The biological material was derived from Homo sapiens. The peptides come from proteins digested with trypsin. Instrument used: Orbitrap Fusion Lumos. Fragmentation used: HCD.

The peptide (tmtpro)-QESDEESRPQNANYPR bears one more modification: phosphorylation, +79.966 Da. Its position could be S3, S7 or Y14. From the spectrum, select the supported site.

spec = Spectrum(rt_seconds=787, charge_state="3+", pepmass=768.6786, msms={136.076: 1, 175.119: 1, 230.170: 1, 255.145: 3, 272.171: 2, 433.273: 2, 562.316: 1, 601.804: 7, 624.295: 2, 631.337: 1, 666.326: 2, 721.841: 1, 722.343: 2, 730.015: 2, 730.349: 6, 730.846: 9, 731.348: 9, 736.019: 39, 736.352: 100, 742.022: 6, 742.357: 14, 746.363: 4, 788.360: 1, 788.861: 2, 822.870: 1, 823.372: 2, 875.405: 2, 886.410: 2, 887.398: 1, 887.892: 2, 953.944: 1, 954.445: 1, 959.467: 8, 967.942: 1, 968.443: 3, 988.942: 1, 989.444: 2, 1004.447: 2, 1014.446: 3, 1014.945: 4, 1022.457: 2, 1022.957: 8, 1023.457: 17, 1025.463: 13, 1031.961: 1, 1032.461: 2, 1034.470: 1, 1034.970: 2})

Checked against y10 2+ at 601.804, y11 2+ at 666.326 and y12 2+ at 730.846: S3 fits, no fit for S7. Take y10 2+ at 601.804, y12 2+ at 730.846 and y8 at 959.467: this evidence fits S3 and not Y14. Site assignment: S3 ((tmtpro)-QES(ph)DEESRPQNANYPR).

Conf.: 0.99
Peak assignments: [(175.119, "y1"), (272.171, "y2"), (959.467, "y8"), (601.804, "y10 2+"), (666.326, "y11 2+"), (730.846, "y12 2+"), (788.360, "y13 2+"), (433.273, "b1"), (562.316, "b2"), (255.145, "y2-NH3"), (721.841, "y12-H2O 2+"), (822.870, "y14-H3PO4 2+"), (887.398, "y15-H3PO4 2+"), (631.337, "b3-H3PO4"), (746.363, "b4-H3PO4"), (875.405, "b5-H3PO4"), (1004.447, "b6-H3PO4"), (624.295, "b8-H3PO4 2+"), (886.410, "b13-H3PO4 2+"), (967.942, "b14-H3PO4 2+"), (736.019, "parent-H3PO4 3+"), (136.076, "imm. Y"), (722.343, "y12-H2O 2+ 13C"), (731.348, "y12 2+ 13C"), (736.352, "parent-H3PO4 3+ 13C"), (788.861, "y13 2+ 13C"), (823.372, "y14-H3PO4 2+ 13C"), (887.892, "y15-H3PO4 2+ 13C"), (968.443, "b14-H3PO4 2+ 13C")]